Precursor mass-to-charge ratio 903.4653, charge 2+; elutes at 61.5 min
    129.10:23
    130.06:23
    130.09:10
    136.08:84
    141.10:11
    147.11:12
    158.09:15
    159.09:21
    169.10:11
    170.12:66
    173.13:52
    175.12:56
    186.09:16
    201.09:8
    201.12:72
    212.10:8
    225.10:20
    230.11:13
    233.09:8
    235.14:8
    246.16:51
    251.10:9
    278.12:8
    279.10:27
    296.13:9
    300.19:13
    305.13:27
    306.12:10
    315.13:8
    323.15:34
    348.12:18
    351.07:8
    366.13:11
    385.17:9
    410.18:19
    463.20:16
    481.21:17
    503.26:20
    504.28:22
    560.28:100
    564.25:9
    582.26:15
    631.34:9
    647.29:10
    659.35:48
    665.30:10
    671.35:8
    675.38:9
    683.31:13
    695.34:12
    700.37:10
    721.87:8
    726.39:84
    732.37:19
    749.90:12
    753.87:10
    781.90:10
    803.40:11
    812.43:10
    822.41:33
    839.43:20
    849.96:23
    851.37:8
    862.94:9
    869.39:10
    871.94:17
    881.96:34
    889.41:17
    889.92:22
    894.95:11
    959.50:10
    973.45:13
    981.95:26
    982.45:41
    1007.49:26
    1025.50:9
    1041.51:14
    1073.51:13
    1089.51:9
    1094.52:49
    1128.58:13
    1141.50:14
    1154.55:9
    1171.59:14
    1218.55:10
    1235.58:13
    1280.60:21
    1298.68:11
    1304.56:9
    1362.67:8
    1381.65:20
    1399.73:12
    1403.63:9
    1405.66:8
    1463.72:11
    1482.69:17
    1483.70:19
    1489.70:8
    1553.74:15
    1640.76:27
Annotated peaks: 175.12 = y1, 504.28 = y4, 675.38 = y5, 812.43 = y6, 959.50 = y7, 1235.58 = y9, 1405.66 = y11, 753.87 = y12^2, 803.40 = y13^2, 201.12 = b2, 300.19 = b3, 695.34 = b12^2, 158.09 = y1-17, 1089.51 = y8-17, 1171.59 = y9-64, 1218.55 = y9-17, 1489.70 = y12-17, 721.87 = y12-64^2, 173.13 = a2, 894.95 = parent-17^2
Rank 1: TVVTGIEM(ox)FHK(carb)SLER
Conf.: fairly confident
Mods: oxidation on M8 and carbamylation on K11 | Formula: C78H128N22O25S | Monoisotopic mass: 1804.9142 Da | Precursor mass error: +1.0 ppm | Bond coverage: 10 of 14 | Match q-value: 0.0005 | Species: Homo sapiens | Observed mass: 1804.916 Da | Order taken from the database: T1-V2, G5-I6, E7-M8, L13-E14

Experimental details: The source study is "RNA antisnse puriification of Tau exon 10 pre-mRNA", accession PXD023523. The sample is from Homo sapiens. The sample: strain: SH-SY5Y; material: cells; genotype: stably expressing Tau minigene; treatment: GAPDH mRNA probe pull-down (control); extract: RNA antisense purification after UV crosslinking. Protease: trypsin. The instrument in this experiment was Q Exactive HF; ions were fragmented by HCD.